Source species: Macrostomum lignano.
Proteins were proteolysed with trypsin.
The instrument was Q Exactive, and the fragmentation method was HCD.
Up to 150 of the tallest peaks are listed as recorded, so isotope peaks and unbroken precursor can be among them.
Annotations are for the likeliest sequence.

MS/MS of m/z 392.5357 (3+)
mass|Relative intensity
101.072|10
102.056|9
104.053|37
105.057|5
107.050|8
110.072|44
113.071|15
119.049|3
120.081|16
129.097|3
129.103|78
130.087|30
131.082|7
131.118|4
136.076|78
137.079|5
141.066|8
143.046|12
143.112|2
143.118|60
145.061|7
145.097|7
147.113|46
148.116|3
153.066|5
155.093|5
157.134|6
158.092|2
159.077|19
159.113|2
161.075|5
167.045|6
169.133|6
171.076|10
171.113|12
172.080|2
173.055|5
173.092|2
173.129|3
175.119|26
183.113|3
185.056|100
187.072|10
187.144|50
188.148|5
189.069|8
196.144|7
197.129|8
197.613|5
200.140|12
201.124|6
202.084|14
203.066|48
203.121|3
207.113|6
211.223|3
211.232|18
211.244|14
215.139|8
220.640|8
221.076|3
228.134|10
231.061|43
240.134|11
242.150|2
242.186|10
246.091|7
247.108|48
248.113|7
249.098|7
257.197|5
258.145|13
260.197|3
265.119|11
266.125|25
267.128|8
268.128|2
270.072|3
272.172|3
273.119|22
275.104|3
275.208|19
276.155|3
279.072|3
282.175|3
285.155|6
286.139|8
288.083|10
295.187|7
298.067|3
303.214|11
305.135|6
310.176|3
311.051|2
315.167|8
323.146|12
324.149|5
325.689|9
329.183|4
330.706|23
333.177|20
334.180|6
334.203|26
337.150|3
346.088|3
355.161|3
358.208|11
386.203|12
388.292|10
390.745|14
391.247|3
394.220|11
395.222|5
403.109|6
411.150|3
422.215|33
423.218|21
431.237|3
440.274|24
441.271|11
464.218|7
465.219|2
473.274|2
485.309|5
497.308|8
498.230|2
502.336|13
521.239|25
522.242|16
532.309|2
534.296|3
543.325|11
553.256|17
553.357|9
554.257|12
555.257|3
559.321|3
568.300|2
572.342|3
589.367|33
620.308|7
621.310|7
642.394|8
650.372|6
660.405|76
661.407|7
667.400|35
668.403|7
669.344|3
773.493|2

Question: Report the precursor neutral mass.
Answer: 1174.585 Da [(m/z − 1.00728) × 3].

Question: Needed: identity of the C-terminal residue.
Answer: Lysine [K].

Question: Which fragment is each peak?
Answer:
147.11 → y1 +K
275.21 → y2 +K
388.29 → y3 +L
502.34 → y4 +N
589.37 → y5 +S
295.19 → y5^2
660.41 → y6 +A
330.71 → y6^2
773.49 → y7 +I
473.27 → y9^2 +DG
231.06 → b2 +DD
346.09 → b3 +D
403.11 → b4 +G
129.10 → y1-18
130.09 → y1-17
257.20 → y2-18
485.31 → y4-17
572.34 → y5-17
642.39 → y6-18
203.07 → a2
242.15 → GIA internal
273.12 → ASN internal
286.14 → DGI internal
288.08 → DDG internal
315.17 → SNL internal
329.18 → GIAS internal
386.20 → IASN internal
148.12 → y1 isotope
661.41 → y6 isotope

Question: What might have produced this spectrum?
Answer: DDDGIASNLKK - firm, 99%

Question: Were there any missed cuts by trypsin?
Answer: 1 left uncut: after K10.

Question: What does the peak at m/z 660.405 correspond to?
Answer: The signal at m/z 660.405 is annotated y6: the last 6 residues (ASNLKK), charge 1+.

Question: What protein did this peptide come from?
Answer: Dynein light chain (BOX15_Mlig021901g1, A0A267F0U4), residues 55 to 65; number of other genes with the same peptide: 5.